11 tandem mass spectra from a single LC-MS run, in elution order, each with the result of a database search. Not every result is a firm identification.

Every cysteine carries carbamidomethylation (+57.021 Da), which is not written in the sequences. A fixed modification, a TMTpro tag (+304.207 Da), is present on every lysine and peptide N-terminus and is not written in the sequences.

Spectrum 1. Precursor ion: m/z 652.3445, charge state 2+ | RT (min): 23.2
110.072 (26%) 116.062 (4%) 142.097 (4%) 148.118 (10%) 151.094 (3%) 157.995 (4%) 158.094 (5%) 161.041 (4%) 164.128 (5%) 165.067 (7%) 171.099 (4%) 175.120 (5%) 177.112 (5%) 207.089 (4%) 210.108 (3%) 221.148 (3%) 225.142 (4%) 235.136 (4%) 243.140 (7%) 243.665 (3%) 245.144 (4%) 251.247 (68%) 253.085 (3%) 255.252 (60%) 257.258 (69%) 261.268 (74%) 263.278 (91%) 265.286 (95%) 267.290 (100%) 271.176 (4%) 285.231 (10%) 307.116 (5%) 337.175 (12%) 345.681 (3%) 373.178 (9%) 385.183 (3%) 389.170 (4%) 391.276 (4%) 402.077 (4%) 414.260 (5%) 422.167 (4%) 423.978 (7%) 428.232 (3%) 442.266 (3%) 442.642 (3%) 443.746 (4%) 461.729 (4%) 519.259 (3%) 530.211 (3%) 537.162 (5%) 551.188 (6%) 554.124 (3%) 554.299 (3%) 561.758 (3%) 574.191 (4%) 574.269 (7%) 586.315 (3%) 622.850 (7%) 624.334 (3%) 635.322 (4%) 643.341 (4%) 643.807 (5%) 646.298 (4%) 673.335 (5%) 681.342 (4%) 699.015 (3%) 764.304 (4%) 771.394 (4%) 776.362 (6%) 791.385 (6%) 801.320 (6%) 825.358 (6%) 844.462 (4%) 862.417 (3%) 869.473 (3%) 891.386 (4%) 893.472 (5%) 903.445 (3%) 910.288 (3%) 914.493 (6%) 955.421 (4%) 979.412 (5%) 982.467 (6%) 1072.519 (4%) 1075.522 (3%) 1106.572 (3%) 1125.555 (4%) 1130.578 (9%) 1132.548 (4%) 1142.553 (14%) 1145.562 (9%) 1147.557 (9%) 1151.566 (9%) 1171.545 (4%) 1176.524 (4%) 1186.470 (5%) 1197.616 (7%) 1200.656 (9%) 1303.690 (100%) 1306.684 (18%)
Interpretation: HACQLSQR
Estimated confidence: strong
Matched peaks:
110.072 H immonium
158.094 y1-NH3
175.120 y1
373.178 y3-NH3
442.266 b1
643.341 precursor-H2O^2
673.335 b3
791.385 y6
862.417 y7
914.493 b5
1303.690 precursor

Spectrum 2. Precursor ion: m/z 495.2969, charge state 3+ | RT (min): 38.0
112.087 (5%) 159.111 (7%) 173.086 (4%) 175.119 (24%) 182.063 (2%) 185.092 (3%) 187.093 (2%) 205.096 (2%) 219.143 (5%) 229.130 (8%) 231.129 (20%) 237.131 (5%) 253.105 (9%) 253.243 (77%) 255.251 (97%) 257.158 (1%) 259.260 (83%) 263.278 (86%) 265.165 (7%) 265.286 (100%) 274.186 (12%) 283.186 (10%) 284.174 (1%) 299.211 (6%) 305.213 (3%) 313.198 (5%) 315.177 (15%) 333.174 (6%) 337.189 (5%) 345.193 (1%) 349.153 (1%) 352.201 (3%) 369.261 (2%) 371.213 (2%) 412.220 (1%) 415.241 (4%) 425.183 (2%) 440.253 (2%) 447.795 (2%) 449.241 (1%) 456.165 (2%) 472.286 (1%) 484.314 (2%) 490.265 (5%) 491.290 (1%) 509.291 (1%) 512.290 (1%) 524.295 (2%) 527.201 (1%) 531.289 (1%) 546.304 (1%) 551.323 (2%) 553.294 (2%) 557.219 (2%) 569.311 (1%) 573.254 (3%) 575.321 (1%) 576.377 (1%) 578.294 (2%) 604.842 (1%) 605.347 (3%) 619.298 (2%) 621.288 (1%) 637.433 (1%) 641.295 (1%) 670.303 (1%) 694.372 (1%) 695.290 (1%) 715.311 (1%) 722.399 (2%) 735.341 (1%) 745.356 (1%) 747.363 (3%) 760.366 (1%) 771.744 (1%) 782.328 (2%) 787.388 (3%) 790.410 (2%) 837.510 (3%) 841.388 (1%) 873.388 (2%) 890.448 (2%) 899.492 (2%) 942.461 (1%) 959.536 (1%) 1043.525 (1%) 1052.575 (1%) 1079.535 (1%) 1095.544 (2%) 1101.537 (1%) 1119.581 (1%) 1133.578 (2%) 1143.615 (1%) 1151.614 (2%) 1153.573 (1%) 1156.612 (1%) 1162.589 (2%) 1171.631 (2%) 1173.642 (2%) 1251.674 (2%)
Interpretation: KQETDVR
Estimated confidence: strong
Matched peaks:
112.087 R-NH3 immonium
175.119 y1
257.158 y2-NH3
274.186 y2
305.213 cleaved tag
369.261 b1^2
490.265 y4
619.298 y5
747.363 y6

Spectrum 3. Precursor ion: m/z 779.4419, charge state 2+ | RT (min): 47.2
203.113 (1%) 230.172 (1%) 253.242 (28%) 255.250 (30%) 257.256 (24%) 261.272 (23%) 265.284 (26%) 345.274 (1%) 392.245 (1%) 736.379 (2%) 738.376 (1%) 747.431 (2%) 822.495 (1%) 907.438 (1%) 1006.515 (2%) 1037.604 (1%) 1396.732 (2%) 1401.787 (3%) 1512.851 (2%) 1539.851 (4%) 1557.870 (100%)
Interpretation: SESQGNVTK
Estimated confidence: strong
Matched peaks:
392.245 b1
736.379 b4
822.495 y5
907.438 b6
1006.515 b7
1037.604 y7
1557.870 precursor

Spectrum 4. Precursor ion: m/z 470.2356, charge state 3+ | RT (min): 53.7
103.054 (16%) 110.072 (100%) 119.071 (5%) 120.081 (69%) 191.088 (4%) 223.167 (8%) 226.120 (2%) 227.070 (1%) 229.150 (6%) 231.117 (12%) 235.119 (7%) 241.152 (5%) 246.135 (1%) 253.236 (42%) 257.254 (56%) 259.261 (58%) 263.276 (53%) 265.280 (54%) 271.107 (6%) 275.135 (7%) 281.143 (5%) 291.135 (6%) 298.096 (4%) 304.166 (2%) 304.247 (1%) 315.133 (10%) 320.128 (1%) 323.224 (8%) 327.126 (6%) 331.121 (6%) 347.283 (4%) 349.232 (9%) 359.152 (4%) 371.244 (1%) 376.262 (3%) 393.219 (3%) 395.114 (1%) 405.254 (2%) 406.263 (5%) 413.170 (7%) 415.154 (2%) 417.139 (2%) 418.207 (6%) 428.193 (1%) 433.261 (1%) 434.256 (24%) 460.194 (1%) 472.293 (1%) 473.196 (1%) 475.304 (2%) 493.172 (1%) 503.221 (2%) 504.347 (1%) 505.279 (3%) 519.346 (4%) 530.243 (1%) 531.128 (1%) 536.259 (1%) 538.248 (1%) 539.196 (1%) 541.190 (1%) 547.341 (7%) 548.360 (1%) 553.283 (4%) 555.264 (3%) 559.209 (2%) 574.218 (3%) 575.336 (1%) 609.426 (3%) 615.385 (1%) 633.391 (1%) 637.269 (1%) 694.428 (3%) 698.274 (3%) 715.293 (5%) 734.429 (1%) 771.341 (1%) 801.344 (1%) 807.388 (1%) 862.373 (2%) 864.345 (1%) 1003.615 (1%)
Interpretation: ELFCHNER
Estimated confidence: very strong
Matched peaks:
110.072 H immonium
120.081 F immonium
304.166 y2
406.263 a1
418.207 y3
434.256 b1
519.346 a2
547.341 b2
553.283 b6^2
555.264 y4
559.209 int(FCHN)
698.274 y5-NH3
715.293 y5
862.373 y6

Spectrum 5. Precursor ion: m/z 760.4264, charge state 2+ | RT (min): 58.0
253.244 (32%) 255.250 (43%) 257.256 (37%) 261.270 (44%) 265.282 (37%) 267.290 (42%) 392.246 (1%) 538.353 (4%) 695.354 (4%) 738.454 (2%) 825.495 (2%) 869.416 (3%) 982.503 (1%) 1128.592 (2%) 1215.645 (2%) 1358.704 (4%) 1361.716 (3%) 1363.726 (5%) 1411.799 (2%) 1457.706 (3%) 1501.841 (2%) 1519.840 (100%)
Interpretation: STSDSSLSK
Estimated confidence: strong
Matched peaks:
392.246 b1
538.353 y2
695.354 b4
738.454 y4
825.495 y5
869.416 b6
982.503 b7
1128.592 y8
1519.840 precursor

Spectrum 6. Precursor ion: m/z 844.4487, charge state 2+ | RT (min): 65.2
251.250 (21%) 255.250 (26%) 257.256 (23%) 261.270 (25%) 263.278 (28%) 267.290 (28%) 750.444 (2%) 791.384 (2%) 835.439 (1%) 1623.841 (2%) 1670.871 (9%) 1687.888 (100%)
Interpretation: DQENFGNAGK
Estimated confidence: weak
Matched peaks:
750.444 y5
791.384 b4
835.439 precursor-H2O^2
1687.888 precursor

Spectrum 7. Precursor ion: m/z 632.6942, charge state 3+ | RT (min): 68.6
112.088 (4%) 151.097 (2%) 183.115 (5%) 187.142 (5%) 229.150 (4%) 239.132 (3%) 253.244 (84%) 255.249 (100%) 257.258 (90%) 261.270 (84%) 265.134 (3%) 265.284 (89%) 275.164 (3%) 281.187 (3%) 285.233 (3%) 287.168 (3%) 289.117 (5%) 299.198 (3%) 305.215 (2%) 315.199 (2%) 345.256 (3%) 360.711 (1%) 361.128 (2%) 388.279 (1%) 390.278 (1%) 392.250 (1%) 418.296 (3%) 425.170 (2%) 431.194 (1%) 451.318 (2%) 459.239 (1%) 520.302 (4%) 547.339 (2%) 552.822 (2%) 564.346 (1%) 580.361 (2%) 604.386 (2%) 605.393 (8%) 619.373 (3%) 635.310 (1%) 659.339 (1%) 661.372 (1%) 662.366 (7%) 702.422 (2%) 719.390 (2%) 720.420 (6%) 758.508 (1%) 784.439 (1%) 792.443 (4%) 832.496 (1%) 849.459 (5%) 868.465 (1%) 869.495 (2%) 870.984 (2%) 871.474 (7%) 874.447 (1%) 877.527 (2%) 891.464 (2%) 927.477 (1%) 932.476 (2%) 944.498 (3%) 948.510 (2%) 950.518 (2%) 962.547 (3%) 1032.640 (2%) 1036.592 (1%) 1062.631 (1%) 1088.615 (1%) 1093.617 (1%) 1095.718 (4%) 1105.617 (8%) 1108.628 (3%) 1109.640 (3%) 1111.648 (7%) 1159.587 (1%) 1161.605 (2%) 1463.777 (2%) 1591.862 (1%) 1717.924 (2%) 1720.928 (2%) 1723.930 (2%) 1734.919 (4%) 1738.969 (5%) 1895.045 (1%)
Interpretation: SQVTLRDPDEK
Estimated confidence: strong
Matched peaks:
112.088 R-NH3 immonium
305.215 cleaved tag
392.250 b1
451.318 y1
520.302 b2
552.822 b7^2
580.361 y2
619.373 b3
702.422 b4-H2O
720.420 b4
792.443 y4

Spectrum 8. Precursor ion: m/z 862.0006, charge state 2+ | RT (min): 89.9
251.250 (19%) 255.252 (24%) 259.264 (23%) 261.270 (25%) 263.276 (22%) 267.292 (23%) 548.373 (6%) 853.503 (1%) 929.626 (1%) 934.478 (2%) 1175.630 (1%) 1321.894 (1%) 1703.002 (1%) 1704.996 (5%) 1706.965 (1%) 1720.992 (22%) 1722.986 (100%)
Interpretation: IGNTEDGALPK
Estimated confidence: weak
Matched peaks:
548.373 y2
934.478 b6
1175.630 b9
1722.986 precursor

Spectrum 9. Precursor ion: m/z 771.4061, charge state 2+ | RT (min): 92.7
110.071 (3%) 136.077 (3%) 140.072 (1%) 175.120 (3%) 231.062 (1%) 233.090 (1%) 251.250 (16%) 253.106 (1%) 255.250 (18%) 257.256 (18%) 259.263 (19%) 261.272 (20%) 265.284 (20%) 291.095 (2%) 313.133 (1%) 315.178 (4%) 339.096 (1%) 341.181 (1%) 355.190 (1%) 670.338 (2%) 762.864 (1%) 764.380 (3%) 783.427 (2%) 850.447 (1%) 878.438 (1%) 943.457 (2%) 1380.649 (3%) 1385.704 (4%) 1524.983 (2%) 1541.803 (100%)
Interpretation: GCIENVIYNR
Estimated confidence: strong
Matched peaks:
136.077 Y immonium
175.120 y1
764.380 b4
850.447 a5
878.438 b5
1541.803 precursor

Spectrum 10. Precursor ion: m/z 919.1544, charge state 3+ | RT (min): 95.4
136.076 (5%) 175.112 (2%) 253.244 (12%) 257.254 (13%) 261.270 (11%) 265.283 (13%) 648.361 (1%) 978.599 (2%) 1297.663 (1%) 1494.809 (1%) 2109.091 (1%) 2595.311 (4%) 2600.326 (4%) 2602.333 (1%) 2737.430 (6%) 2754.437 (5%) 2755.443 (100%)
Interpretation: SQQYSSIYGASVSDEELKR
Estimated confidence: weak
Matched peaks:
136.076 Y immonium
648.361 b3
978.599 y5
1494.809 y11
2755.443 precursor

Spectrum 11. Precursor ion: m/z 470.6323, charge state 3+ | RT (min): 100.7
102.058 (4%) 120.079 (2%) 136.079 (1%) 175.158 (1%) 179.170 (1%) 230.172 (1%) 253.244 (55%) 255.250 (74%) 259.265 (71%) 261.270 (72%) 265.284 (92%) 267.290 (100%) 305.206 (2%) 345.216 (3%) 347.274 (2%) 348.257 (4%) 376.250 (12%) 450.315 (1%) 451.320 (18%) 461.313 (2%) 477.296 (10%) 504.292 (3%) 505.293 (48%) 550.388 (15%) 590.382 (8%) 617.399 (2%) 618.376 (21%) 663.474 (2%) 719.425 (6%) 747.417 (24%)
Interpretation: ELAELVK
Estimated confidence: strong
Matched peaks:
451.320 y1
550.388 y2
590.382 a3
618.376 b3
663.474 y3
719.425 a4
747.417 b4

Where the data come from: The sample is from Cricetulus griseus. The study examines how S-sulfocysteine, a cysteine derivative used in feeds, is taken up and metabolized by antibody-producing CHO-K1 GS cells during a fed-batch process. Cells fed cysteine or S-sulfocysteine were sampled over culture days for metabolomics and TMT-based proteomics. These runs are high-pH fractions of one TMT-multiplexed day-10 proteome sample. Recorded for this sample: run type: fraction series; strain: CHO-K1 GS; material: cells; extract: tryptic peptides, high pH reversed-phase fraction; fraction: fraction 2. Proteolysis: trypsin. Analysis was carried out on timsTOF Pro.